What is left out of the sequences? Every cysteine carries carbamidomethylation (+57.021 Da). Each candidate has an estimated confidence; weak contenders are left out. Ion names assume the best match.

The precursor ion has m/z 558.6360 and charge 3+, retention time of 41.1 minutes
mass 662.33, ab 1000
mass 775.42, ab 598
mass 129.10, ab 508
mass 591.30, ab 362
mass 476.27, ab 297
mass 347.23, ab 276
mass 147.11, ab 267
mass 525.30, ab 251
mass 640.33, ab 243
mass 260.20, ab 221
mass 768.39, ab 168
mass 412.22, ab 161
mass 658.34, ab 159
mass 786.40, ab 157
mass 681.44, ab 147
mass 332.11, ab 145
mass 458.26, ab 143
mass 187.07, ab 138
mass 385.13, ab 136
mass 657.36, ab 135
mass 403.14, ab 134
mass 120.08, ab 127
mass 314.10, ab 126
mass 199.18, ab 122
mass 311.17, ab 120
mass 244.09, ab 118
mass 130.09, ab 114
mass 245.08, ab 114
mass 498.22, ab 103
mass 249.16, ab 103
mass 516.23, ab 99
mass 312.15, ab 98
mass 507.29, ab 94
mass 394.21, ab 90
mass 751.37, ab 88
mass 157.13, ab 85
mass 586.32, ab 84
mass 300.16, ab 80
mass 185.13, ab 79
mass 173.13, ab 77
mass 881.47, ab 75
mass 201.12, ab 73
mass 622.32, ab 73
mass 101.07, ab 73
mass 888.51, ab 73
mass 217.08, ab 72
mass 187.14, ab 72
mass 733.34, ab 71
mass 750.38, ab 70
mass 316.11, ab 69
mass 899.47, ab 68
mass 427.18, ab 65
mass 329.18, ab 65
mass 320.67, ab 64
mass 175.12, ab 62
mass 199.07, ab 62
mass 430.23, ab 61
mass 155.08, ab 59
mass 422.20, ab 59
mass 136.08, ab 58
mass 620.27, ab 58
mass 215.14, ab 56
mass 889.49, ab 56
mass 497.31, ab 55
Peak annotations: y1 (147.11), y2 (260.20), y3 (347.23), y4 (476.27), y5 (591.30), y6 (662.33), y7 (775.42), y8 (888.51), b3 (329.18), b4 (430.23), b6 (658.34), b7 (786.40), y1-18 (129.10), y1-17 (130.09), y4-18 (458.26), b3-18 (311.17), b3-17 (312.15), b4-18 (412.22), b5-18 (525.30), b6-18 (640.33), b6-18^2+ (320.67), b7-18 (768.39), b8-18 (881.47), internal-LA-28 (157.13), internal-SL-28 (173.13), internal-LA (185.13), internal-AD (187.07), internal-TI-28 (187.14), internal-ES-18 (199.07), internal-SL (201.12), internal-TI (215.14), internal-ES (217.08), internal-DQ (244.09), internal-DE (245.08), internal-LAD (300.16), internal-DES-18 (314.10), internal-ADE (316.11), internal-DES (332.11), internal-ADES (403.14), immonium Q (101.07)
Top hit: EAKTIDQLLADESLK 99%
Chemical formula: C72H124N18O27
Error: -1.3 ppm
Explained intensity: 77%
Bonds covered: 11 of 14
Precursor neutral mass: 1672.886 Da
Residues the ladder does not order: E1-K3, I5-D6

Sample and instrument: Sample conditions: run type: standard. For these spectra the fragmentation method was HCD. The sample consists of synthetic peptides.